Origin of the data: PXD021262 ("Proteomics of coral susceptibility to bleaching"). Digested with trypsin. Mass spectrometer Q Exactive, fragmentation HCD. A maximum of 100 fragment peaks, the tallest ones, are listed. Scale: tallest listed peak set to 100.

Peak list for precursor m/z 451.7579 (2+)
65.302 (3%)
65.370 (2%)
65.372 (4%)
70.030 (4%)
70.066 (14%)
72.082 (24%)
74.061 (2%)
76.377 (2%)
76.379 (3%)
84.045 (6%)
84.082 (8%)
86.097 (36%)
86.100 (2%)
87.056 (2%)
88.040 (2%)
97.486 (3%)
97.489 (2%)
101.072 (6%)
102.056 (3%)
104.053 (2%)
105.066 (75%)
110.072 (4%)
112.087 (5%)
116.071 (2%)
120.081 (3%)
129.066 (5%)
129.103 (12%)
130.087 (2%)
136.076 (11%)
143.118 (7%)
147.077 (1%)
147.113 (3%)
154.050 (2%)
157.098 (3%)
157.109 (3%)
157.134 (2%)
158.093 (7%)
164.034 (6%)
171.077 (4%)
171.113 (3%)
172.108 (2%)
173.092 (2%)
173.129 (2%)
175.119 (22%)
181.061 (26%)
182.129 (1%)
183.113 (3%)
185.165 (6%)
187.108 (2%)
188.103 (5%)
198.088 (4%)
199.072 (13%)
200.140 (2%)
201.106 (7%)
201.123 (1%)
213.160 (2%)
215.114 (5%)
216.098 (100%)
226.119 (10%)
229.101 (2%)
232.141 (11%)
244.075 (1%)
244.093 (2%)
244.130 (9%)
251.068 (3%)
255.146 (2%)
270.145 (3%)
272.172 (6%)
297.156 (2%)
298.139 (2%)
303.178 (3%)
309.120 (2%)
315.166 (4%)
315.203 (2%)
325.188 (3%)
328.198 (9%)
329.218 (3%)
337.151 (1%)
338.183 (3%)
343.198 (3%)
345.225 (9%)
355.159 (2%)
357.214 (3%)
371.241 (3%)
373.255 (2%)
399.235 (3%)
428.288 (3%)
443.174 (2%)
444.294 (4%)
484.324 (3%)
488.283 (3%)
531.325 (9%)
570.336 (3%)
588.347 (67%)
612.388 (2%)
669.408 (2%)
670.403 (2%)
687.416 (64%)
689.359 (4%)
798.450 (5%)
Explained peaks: 216.098: b2 | 588.347: y6 | 687.416: y7 | 86.097: Imm-L/I | 72.082: Imm-V | 175.119: y1 | 199.072: b2-NH3 | 129.103: internal-VG-CO | 232.141: y2 | 226.119: internal-VGS-H2O | 531.325: y5 | 328.198: y3-NH3 | 345.225: y3 | 244.130: internal-VGS | 143.118: internal-IG-CO | 158.093: y1-NH3 | 185.165: internal-VI-CO | 101.072: Imm-Q | 84.045: Imm-Q-NH3 | 215.114: y2-NH3 | 798.450: y8-NH3 | 188.103: a2 | 112.087: Imm-R-NH3 | 444.294: y4 | 198.088: b2-H2O | 315.166: b3 | 570.336: y6-H2O | 399.235: y8-H2O²⁺ | 343.198: internal-VGSV | 171.113: internal-IG | 157.109: y1-H2O | 357.214: internal-GSVI | 157.098: internal-VG | 298.139: b3-NH3 | 187.108: internal-SV | 669.408: y7-H2O | 297.156: b3-H2O | 213.160: internal-VI | 355.159: b4-NH3
Suggested sequence: SQVGSVIGR, probability 0.99
Formula: C37H67N13O13; Calculated monoisotopic mass: 901.4981 Da; Precursor mass error: +3.5 ppm; Cleavages seen: 7 of 8; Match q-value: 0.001; Neutral mass: 901.501 Da